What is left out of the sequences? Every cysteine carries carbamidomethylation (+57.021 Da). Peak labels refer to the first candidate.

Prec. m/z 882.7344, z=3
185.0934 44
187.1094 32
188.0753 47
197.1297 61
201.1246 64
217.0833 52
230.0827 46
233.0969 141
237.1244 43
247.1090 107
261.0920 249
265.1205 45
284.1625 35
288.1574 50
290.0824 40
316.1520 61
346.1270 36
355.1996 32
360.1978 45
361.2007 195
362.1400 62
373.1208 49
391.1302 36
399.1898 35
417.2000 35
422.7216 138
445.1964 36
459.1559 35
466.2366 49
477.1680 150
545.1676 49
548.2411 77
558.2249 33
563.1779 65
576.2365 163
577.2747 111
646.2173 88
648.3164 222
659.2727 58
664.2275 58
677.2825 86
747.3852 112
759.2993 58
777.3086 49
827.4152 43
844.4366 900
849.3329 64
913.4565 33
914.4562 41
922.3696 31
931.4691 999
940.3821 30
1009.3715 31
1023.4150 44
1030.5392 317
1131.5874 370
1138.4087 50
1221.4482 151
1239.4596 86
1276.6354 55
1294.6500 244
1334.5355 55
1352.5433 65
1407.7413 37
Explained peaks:
185.0934 internal SP
187.1094 internal VS
197.1297 internal PV
201.1246 internal VT
217.0833 internal TD
233.0969 a2
237.1244 internal YT-CO
247.1090 internal YT-H2O
261.0920 b2
265.1205 internal YT
284.1625 internal VSP
288.1574 internal TVS
290.0824 internal CE
316.1520 internal TDV
346.1270 internal ETD
355.1996 internal SPVA
361.2007 y2
362.1400 b3
373.1208 internal CET-H2O
391.1302 internal CET
417.2000 internal TDVT
422.7216 y7++
445.1964 internal ETDV
459.1559 b4-H2O
466.2366 y8++
477.1680 b4
548.2411 a5
558.2249 b5-H2O
576.2365 b5
577.2747 y4
648.3164 y5
659.2727 b6-H2O
677.2825 b6
747.3852 y6
827.4152 y7-NH3
844.4366 y7
849.3329 b8
913.4565 y8-H2O
931.4691 y8
1009.3715 b9
1030.5392 y9
1131.5874 y10
1138.4087 b10
1221.4482 b11-H2O
1239.4596 b11
1276.6354 y11-H2O
1294.6500 y11
1334.5355 b12-H2O
1352.5433 b12
1407.7413 y12
Suggested sequence: METDVTGDCETLYTVSPVASEWR [almost certain]
Calculated monoisotopic mass: 2645.1625 Da
Mass error: +7.1 ppm
Matched intensity: 90%
Observed mass: 2645.181 Da
Residues whose order the peaks leave open: M1-E2, G7-D8, S20-E21, W22-R23

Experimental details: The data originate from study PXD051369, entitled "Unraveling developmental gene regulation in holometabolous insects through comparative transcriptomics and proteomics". Sampled organism(s): Bombyx mori. For digestion, trypsin was used. Peptides were fragmented with HCD and the spectra were recorded on Orbitrap Exploris 480.